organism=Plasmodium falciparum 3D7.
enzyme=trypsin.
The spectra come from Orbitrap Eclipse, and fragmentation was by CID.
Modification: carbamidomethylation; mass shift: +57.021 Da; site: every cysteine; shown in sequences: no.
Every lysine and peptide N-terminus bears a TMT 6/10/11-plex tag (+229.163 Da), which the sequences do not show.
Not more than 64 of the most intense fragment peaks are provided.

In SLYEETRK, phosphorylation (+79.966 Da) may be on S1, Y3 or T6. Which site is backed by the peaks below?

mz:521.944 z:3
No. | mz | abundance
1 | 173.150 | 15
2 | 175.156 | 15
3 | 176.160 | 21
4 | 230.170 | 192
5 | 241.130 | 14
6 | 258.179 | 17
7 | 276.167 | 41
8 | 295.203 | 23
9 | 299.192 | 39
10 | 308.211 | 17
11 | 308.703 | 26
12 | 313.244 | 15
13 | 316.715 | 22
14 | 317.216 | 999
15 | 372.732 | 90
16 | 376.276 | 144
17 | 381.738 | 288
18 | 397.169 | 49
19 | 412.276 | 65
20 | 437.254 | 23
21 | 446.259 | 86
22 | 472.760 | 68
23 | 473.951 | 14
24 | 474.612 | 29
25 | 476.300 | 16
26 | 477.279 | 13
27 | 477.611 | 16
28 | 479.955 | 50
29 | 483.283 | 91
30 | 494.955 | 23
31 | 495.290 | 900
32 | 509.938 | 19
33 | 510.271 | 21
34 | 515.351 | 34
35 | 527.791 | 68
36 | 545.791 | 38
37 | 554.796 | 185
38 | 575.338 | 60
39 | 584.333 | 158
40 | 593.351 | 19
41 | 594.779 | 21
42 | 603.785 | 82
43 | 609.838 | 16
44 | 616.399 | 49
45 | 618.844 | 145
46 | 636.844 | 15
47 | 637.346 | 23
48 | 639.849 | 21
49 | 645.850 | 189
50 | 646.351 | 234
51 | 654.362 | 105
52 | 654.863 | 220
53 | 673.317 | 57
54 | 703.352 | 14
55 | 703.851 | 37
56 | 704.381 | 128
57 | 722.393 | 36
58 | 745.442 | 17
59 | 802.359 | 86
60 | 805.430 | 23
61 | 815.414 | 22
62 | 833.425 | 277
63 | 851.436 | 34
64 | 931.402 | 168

Take b1 at 397.169, y6(2+) at 527.791 and y7(2+) at 584.333: this evidence fits S1 and not Y3. S1 accounts for y3(2+) at 317.216, y4(2+) at 381.738 and b5 at 931.402, which T6 cannot do. The modification is placed on S1, which gives S[Phospho]LYEETRK.

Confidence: 0.99
Peaks accounted for: tag ion at 230.17, y2-NH3(2+) at 258.18, y3-H2O(2+) at 308.21, y3-NH3(2+) at 308.70, y3(2+) at 317.22, y4-H2O(2+) at 372.73, y1 at 376.28, y4(2+) at 381.74, b1 at 397.17, b2-H3PO4 at 412.28, y5-H2O(2+) at 437.25, y5(2+) at 446.26, y2-NH3 at 515.35, y6(2+) at 527.79, b7-H3PO4(2+) at 545.79, b3-H3PO4 at 575.34, y7(2+) at 584.33, b7(2+) at 594.78, y3-NH3 at 616.40, b3 at 673.32, b4-H3PO4 at 704.38, y4-NH3 at 745.44, b4 at 802.36, b5-H3PO4 at 833.43, b5 at 931.40